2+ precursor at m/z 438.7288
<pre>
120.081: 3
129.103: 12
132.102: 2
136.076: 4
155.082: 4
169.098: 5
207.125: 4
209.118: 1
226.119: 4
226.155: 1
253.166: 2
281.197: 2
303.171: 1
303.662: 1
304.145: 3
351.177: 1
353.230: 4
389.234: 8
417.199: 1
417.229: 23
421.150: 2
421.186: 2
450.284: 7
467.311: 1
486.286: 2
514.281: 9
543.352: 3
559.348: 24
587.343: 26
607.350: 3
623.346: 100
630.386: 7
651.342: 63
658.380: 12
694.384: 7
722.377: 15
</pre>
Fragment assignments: no ion series assigned
Shortlist: unidentified
Observed mass: 875.443 Da

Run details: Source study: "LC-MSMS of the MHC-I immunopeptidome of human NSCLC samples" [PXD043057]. The biological source of the sample is Homo sapiens. Conditions of this sample: material: lung tumor tissue; clinical group: non-small cell lung carcinoma; extract: MHC class I immunoprecipitation (W6/32), eluted peptides. Digestion protocol: none (no protease). The instrument in this experiment was orbitrap.